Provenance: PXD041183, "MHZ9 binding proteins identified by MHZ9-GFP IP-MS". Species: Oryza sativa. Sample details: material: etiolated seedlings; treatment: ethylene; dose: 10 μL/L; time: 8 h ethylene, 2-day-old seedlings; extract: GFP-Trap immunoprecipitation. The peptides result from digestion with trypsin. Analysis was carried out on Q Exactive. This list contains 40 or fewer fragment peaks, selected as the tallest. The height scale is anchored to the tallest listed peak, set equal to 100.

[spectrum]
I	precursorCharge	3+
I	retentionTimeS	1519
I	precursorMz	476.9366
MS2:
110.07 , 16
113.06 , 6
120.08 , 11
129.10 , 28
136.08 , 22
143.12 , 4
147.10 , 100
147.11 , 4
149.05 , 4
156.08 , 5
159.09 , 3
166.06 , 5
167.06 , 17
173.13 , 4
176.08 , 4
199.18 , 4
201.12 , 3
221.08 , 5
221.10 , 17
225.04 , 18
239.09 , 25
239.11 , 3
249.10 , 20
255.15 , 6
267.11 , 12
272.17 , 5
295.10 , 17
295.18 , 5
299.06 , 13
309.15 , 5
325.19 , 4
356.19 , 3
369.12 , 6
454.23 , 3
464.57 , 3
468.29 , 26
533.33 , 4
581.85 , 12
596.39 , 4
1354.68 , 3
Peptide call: EHPLNELKPVPR
Probability correct: 0.90
Modified residues: none
Formula: C64H105N19O18
Monoisotopic mass: 1427.7885 Da
Error: -0.4 ppm
Intensity explained: 24%
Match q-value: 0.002
Measured neutral mass: 1427.788 Da
Termini: one end was not made by the enzyme
Fragment annotation:
* 110.07 = imm H
* 239.11 = a2
* 249.10 = b2-H2O
* 255.15 = y2-NH3
* 267.11 = b2
* 272.17 = y2
* 325.19 = PLN internal
* 468.29 = y4
* 533.33 = y9++
* 581.85 = y10++
* 596.39 = y5